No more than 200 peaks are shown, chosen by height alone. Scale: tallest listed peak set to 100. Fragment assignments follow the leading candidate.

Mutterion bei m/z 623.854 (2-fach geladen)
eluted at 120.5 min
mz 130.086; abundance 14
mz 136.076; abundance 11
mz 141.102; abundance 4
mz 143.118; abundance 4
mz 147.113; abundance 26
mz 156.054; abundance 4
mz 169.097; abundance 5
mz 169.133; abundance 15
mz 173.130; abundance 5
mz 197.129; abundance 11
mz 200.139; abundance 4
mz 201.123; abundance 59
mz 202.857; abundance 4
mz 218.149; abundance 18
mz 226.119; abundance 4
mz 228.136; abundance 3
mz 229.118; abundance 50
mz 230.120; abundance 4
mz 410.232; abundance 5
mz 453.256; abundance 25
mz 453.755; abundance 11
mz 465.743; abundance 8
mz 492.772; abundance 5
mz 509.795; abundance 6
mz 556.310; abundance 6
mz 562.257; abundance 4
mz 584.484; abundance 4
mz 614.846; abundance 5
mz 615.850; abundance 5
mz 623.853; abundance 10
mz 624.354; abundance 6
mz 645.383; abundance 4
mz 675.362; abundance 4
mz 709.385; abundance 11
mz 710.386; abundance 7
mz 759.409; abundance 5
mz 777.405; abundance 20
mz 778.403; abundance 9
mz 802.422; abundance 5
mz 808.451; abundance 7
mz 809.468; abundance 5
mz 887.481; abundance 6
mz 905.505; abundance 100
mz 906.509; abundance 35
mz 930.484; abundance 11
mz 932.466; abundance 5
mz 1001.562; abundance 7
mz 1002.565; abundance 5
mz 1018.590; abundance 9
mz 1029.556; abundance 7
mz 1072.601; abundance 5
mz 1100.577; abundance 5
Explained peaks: 130.086 (y1-NH3+), 147.113 (y1+), 169.133 (PV-CO internal), 197.129 (PV internal), 200.139 (y2-H2O+), 201.123 (a2+), 218.149 (y2+), 229.118 (b2+), 230.120 (b2+ isotope), 453.256 (y8++), 453.755 (y8++ isotope), 509.795 (y9++), 614.846 (precursor-H2O++), 623.853 (precursor++), 624.354 (precursor++ isotope), 709.385 (y6+), 710.386 (y6+ isotope), 802.422 (b7+), 808.451 (y7+), 905.505 (y8+), 906.509 (y8+ isotope), 930.484 (b8+), 1001.562 (y9-NH3+), 1002.565 (y9-NH3+ isotope), 1018.590 (y9+), 1029.556 (b9+)
First choice: DLLPVLEQVAK with a sodium ion in place of a proton (+21.982 Da); the site is not settled (90%)
Source protein: Chaperonin GroEL (groEL, Q1LQS4) | Taxon: Cupriavidus metallidurans | Precursor neutral mass: 1245.693 Da

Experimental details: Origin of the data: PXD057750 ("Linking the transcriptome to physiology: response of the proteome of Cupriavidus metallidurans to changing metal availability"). Biological source: Cupriavidus metallidurans CH34. Ultrasonication, ultracentrifugation into soluble and membrane fractions, SP3 digestion with trypsin/Lys-C, C18 cleanup; 180 min nanoLC gradient, Orbitrap Exploris 480 with FAIMS, label-free. Experimental condition: medium: Tris-buffered mineral salt medium with sodium gluconate. Proteins were proteolysed with trypsin. For these measurements the instrument was Orbitrap Exploris 480 and fragmentation was done by HCD.